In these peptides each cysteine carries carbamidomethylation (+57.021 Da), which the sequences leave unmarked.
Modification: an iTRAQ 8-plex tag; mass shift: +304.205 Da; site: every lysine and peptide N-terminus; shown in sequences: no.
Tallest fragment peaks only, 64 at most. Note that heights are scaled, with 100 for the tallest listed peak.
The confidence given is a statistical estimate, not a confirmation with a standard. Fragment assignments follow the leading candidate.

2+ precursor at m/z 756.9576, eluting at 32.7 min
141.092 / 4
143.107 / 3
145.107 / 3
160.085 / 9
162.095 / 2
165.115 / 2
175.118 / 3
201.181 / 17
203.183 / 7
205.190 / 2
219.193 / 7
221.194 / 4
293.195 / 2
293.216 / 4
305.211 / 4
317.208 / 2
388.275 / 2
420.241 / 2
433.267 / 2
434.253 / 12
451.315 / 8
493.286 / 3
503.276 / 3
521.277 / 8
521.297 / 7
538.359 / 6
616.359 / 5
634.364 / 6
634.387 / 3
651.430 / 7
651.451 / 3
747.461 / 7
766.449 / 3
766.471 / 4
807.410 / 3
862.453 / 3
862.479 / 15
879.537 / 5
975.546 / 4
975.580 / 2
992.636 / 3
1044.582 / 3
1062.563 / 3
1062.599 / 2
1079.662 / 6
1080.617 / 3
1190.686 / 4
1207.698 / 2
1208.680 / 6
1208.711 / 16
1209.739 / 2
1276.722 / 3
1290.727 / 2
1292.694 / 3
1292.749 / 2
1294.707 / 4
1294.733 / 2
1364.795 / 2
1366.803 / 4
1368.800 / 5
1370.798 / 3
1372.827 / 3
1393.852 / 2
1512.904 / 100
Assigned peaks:
ion	m/z
whole tag	305.211
b1	434.253
y1	451.315
a2	493.286
b2-H2O	503.276
b2	521.297
y2	538.359
b3-H2O	616.359
b3	634.364
y3	651.430
b4	747.461
y4	766.471
b5	862.479
y5	879.537
b6	975.580
y6	992.636
b7-H2O	1044.582
b7	1062.599
y7	1079.662
prec	1512.904
Leading candidate: ESILDLSK
Confidence in the match: almost certain, 99%
Runners-up: -
Modifications: only the fixed ones
Elemental formula: C53[13C]14H117N15[15N]2O21
Theoretical neutral mass: 1511.9020 Da
Precursor mass error: -0.9 ppm
Matched intensity: 54%
Bonds covered: 7 of 7
Source protein: U6 snRNA-associated Sm-like protein LSm7 (Lsm7, Q9CQQ8)
Protein positions: 10-17
Order taken from the database: none

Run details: Sample source (organism): Mus musculus. An isogenic pair of normal and Ras-transformed NIH-3T3 mouse fibroblasts was used to test how three chemically different Hsp90 inhibitors (geldanamycin, PU-H71, pochoxime A) change the proteome, and whether transformed cells are more sensitive. Cells were treated at IC25 doses or with DMSO for 24 h, and the eight conditions were multiplexed with iTRAQ 8-plex in three biological experiments, each fractionated before LC-MS/MS. Experimental condition: material: cultured fibroblast cells; time: 24 h treatment; medium: DMEM with 10% fetal bovine serum; mixed in run: normal NIH-3T3 and Ras-transformed NIH-3T3 cells treated with vehicle (DMSO), geldanamycin, PU-H71 or pochoxime A. Digest: trypsin. For these measurements the instrument was TripleTOF 5600.